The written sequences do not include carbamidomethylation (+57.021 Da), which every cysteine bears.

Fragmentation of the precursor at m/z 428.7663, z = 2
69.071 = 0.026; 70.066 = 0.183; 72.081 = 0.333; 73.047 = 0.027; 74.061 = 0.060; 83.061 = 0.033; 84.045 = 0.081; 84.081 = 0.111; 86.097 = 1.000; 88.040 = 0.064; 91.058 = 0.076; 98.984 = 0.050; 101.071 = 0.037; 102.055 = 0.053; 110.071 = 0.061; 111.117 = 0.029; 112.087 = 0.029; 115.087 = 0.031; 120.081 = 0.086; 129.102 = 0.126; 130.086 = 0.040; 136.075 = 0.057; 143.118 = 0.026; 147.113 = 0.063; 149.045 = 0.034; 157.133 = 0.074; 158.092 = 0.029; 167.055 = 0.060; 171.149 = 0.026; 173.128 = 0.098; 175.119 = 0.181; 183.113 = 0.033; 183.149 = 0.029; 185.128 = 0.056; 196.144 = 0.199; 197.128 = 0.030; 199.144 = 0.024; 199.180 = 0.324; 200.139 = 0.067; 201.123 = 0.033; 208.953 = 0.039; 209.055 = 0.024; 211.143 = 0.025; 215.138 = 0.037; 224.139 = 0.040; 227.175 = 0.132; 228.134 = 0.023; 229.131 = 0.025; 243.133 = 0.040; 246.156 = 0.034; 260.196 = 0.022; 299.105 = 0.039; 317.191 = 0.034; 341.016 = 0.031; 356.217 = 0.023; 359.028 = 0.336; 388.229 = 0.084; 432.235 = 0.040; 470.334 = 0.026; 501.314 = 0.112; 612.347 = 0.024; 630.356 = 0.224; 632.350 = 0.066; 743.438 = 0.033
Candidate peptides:
1) LLELAAAR | confident, 99%
Modified residues: none; Formula: C38H69N11O11; Precursor mass error: +0.3 ppm; Explained intensity: 48%; Neutral mass: 855.518 Da; Stretches of unproven order: none
Annotated peaks:
- imm(L/I), 86.097
- a2, 199.180
- y6, 630.356
- y1, 175.119
- b2, 227.175
- y5, 501.314
- y4, 388.229
- imm(E-H2O), 84.045
- int(LA-CO), 157.133
- int(LA), 185.128
- imm(E), 102.055
- int(LE), 243.133
- int(LE-CO), 215.138
- y3, 317.191
- y2, 246.156
- y7, 743.438
- imm(R-NH3), 112.087
- y1-NH3, 158.092
- y2-NH3, 229.131
- y6-H2O, 612.347
- b3, 356.217

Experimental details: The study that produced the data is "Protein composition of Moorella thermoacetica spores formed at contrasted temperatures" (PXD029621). The sample was obtained from Moorella thermoacetica ATCC 39073. Peptides were generated by digestion with trypsin. Fragment spectra were generated by HCD and measured on Exactive Plus.